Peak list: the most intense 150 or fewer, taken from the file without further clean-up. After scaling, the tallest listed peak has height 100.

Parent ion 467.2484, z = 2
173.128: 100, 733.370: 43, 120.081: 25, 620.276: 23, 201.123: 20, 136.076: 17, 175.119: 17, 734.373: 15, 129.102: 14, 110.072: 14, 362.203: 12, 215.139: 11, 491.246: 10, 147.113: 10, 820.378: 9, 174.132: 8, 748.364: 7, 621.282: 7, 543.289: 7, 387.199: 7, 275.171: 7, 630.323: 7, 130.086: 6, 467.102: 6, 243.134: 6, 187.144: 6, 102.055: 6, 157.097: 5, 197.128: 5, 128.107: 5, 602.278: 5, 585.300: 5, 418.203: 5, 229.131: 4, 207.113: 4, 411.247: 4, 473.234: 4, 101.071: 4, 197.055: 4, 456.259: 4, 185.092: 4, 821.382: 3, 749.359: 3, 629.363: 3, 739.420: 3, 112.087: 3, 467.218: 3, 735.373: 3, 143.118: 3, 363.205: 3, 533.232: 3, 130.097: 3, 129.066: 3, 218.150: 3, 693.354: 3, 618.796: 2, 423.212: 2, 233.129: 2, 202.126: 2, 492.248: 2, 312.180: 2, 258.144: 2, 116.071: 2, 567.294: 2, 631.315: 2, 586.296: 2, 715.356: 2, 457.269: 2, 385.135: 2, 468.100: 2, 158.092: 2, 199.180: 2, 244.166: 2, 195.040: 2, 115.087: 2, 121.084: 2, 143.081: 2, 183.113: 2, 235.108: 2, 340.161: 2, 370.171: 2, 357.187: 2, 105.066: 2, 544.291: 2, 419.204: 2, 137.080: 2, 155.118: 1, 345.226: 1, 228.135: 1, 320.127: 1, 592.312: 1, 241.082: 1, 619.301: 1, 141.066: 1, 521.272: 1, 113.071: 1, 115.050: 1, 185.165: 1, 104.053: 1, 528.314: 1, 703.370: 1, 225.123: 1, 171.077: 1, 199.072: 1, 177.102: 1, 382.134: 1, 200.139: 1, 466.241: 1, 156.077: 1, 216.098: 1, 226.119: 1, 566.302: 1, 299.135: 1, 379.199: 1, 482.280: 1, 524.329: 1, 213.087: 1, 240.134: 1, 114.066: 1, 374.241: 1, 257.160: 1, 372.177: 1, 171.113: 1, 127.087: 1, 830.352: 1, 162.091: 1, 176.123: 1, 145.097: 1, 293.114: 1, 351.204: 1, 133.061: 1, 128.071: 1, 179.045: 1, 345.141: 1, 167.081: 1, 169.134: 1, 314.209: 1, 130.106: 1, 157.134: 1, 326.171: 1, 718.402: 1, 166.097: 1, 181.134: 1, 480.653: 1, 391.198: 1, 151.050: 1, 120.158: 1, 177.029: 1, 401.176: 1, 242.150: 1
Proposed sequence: SILEESGAK
Assignment confidence: near certain, 99%
Molecular formula: C39H68N10O16 | Monoisotopic mass: 932.4815 Da | Precursor error: +0.8 ppm | Backbone bonds with an ion: 7 of 8 | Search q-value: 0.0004
Assigned peaks:
  101.071 int. GA-CO
  102.055 imm. E
  129.066 int. GA
  129.102 y1-H2O
  130.086 y1-NH3
  130.106 y1-H2O M+1
  147.113 y1
  173.128 a2
  174.132 a2 M+1
  183.113 b2-H2O
  200.139 y2-H2O
  201.123 b2
  202.126 b2 M+1
  215.139 int. LE-CO
  216.098 int. SGA
  218.150 y2
  225.123 int. LE-H2O
  243.134 int. LE
  257.160 y3-H2O
  258.144 y3-NH3
  275.171 y3
  314.209 b3
  345.141 int. ESGA
  362.203 y4
  363.205 y4 M+1
  372.177 int. LEE
  473.234 y5-H2O
  491.246 y5
  492.248 y5 M+1
  602.278 y6-H2O
  715.356 y7-H2O
  733.370 y7
  734.373 y7 M+1
  735.373 y7 M+2

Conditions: The biological source of the sample is Drosophila melanogaster. The proteins had been digested by trypsin. Fragmentation was carried out by HCD, with Q Exactive as the instrument.